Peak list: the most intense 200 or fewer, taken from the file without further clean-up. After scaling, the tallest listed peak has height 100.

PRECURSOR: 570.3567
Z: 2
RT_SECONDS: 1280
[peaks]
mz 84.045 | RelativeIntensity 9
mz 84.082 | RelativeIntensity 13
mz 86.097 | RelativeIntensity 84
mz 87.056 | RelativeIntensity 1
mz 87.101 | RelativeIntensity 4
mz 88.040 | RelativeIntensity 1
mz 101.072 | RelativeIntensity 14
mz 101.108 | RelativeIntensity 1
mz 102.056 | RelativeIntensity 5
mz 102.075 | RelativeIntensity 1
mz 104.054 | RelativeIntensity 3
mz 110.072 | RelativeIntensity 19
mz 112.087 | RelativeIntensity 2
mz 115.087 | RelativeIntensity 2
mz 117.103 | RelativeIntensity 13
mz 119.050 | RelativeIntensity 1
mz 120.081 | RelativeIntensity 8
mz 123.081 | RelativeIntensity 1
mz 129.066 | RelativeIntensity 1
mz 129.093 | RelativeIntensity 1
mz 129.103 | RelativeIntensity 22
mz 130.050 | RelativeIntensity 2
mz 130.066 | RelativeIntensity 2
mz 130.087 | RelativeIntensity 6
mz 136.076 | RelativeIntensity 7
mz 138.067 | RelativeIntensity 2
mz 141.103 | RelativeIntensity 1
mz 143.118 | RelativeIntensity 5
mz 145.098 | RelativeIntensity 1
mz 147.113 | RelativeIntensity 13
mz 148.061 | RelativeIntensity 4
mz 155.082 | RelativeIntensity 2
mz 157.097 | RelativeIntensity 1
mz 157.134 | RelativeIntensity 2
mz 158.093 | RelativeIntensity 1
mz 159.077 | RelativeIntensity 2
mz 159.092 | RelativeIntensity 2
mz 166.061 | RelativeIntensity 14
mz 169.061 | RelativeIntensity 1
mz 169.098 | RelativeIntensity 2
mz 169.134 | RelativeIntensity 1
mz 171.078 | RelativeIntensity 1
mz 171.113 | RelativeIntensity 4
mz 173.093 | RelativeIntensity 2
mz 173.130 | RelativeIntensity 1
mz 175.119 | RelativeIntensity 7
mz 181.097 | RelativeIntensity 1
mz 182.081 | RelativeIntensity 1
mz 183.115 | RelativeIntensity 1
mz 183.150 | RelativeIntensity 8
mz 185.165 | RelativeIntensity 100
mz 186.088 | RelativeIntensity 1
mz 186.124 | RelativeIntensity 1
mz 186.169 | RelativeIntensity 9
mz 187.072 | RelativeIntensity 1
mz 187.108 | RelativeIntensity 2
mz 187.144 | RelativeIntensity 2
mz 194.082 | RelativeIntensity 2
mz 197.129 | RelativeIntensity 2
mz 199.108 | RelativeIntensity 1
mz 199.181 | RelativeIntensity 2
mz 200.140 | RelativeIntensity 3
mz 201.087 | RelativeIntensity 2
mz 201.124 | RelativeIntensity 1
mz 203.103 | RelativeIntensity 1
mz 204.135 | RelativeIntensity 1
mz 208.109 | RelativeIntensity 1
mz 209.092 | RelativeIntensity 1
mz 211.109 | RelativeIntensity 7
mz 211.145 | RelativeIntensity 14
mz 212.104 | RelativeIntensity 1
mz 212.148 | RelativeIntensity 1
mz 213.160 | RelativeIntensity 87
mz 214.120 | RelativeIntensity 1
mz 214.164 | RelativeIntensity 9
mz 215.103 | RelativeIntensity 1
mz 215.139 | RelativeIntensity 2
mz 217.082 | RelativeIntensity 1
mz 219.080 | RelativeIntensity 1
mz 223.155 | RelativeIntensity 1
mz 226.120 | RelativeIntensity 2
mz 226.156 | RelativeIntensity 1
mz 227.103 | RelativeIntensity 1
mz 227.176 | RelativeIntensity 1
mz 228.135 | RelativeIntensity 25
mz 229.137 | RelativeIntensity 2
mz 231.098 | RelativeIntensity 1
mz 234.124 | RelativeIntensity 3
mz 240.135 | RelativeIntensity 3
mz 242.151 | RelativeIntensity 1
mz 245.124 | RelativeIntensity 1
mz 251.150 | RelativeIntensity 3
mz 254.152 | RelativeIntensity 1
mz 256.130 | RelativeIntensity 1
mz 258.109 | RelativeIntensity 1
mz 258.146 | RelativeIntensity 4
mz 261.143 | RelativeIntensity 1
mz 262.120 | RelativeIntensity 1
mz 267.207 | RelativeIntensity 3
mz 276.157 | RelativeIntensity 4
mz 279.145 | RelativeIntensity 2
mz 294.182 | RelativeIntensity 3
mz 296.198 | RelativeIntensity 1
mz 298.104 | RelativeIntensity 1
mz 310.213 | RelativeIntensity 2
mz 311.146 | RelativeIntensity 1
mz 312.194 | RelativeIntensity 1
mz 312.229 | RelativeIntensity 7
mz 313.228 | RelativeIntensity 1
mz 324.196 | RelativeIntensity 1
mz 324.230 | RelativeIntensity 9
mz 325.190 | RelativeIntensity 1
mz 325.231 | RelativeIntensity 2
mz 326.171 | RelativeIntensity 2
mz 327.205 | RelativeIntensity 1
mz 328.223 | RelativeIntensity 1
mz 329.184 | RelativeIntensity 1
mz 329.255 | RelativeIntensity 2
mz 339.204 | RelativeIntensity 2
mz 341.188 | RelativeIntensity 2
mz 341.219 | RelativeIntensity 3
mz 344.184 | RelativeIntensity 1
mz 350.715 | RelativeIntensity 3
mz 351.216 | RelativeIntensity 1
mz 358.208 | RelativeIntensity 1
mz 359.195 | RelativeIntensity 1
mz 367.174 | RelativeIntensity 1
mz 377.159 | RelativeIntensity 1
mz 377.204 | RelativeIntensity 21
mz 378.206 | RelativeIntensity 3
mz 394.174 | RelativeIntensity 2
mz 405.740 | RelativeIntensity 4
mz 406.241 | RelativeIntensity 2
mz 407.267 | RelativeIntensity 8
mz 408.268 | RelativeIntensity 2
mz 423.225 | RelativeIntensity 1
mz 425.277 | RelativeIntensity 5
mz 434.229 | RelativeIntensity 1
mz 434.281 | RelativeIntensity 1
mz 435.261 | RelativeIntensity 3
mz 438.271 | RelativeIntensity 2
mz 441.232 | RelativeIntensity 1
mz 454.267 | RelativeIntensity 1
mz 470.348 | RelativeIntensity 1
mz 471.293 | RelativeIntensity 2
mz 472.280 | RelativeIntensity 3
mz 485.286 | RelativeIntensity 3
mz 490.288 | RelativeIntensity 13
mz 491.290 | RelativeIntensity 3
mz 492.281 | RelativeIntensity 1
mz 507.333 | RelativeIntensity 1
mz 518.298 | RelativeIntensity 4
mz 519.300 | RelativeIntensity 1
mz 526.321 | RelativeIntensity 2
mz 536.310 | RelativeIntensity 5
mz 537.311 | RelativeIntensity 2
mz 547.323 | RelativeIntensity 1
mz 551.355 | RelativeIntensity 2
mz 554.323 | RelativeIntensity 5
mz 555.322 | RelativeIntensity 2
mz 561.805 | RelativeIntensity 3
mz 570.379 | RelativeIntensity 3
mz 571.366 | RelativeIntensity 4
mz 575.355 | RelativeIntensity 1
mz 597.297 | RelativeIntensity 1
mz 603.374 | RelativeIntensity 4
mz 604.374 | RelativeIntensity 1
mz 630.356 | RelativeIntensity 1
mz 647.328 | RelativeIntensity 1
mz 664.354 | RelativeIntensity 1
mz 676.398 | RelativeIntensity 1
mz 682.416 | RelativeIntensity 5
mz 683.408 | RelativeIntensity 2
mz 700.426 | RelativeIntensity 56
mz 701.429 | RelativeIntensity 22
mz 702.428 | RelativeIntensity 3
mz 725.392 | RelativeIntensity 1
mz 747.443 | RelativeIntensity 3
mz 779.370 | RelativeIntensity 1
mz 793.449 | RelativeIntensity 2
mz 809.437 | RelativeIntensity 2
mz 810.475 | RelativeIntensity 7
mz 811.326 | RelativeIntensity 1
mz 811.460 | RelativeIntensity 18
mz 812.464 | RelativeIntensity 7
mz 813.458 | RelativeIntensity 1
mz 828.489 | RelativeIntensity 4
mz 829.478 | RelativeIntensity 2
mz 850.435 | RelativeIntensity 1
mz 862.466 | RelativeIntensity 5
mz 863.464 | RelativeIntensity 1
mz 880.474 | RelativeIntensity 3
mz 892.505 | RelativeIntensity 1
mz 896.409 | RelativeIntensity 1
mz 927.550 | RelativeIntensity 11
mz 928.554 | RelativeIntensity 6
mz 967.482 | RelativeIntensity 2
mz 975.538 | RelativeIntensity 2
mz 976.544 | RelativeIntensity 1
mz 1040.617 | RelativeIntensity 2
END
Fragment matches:
147.113	y1
276.157	y2
377.204	y3
490.288	y4
603.374	y5
700.426	y6
350.715	y6²⁺
828.489	y7
927.550	y8
213.160	b2
312.229	b3
129.103	y1-H2O
130.087	y1-NH3
258.146	y2-H2O
359.195	y3-H2O
472.280	y4-H2O
682.416	y6-H2O
810.475	y7-H2O
811.460	y7-NH3
405.740	y7-H2O²⁺
185.165	a2
183.150	PL-CO internal
187.144	LT-CO internal
197.129	LT-H2O internal
199.181	LL-CO internal
200.140	VQ-CO internal
203.103	TE-CO internal
211.145	PL internal
215.139	LT internal
226.120	QP internal
227.176	LL internal
228.135	VQ internal
231.098	TE internal
310.213	LLT-H2O internal
324.230	PLL internal
325.190	VQP internal
326.171	LTE-H2O internal
328.223	LLT internal
339.204	QPL internal
341.219	LVQ internal
344.184	LTE internal
425.277	PLLT internal
438.271	LVQP internal
554.323	PLLTE internal
84.045	immonium E-H2O
84.082	immonium K-NH3
86.097	immonium L/I
101.072	immonium Q
101.108	immonium K
102.056	immonium E
87.101	immonium L/I isotope
102.075	immonium Q isotope
186.169	a2 isotope
212.148	PL internal isotope
214.164	b2 isotope
229.137	VQ internal isotope
325.231	PLL internal isotope
351.216	y6²⁺ isotope
378.206	y3 isotope
406.241	y7-H2O²⁺ isotope
491.290	y4 isotope
555.322	PLLTE internal isotope
604.374	y5 isotope
701.429	y6 isotope
702.428	y6 2nd isotope
812.464	y7-NH3 isotope
928.554	y8 isotope
Ranking:
1. VLVQPLLTEK - very strong, 99%
Monoisotopic mass: 1138.6962 Da
Precursor error: +2.4 ppm
Intensity explained: 71%
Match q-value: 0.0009
Protein: Large ribosomal subunit protein uL23 (rplW, A0A0K2G9I7)
Observed mass: 1138.699 Da
Order taken from the database: V1-L2

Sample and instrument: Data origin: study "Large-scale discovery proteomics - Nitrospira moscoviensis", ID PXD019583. Sampled organism(s): Nitrospira moscoviensis. Experimental condition: strain: M-1; genome: NZ_CP011801.1; material: cells; medium: NOB mineral salts medium with nitrite; setting: membrane bioreactor, steady state; extract: membrane protein fraction (DDM solubilised). enzyme=trypsin. Acquired on Q Exactive.